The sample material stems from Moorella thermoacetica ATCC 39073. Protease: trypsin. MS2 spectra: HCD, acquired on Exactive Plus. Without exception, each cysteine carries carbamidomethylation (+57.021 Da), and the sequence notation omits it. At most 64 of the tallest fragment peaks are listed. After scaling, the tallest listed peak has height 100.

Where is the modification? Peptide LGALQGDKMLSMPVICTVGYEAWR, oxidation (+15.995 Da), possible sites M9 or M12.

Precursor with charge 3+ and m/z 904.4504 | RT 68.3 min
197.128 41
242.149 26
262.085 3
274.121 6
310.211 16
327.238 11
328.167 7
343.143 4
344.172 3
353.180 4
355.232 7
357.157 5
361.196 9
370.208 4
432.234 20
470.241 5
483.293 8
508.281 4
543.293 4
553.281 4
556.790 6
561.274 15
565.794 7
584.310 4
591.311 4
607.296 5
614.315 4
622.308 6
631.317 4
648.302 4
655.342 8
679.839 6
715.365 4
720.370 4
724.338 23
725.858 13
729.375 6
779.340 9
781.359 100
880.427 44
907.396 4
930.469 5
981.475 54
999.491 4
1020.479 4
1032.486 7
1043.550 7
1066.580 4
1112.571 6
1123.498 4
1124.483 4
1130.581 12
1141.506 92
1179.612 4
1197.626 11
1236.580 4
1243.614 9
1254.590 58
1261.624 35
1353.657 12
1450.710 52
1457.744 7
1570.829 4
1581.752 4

Looking at b11(2+) at 565.794, b10 at 1043.550 and b11 at 1130.581, the match is with M9, not with M12. The answer is M9, corresponding to LGALQGDKM[Oxidation]LSMPVICTVGYEAWR.

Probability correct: 0.99
Peak labels:
197.128,int PV
242.149,b3
262.085,int CT
274.121,int IC
310.211,int PVI
327.238,a4
328.167,int MPV
344.172,y2-17
355.232,b4
361.196,y2
370.208,int GALQ
432.234,y3
470.241,int PVIC
483.293,b5
556.790,b11-18(2+)
561.274,y4
565.794,b11(2+)
622.308,b12-18(2+)
631.317,b12(2+)
655.342,b7
679.839,b13(2+)
720.370,b14-18(2+)
724.338,y5
725.858,y12(2+)
729.375,b14(2+)
781.359,y6
880.427,y7
930.469,b9
981.475,y8
1020.479,y17-17(2+)
1043.550,b10
1066.580,b11-64
1112.571,b11-18
1123.498,y9-18
1124.483,y9-17
1130.581,b11
1141.506,y9
1197.626,b12-64
1236.580,y10-18
1243.614,b12-18
1254.590,y10
1261.624,b12
1353.657,y11
1450.710,y12
1457.744,b14
1570.829,b15
1581.752,y13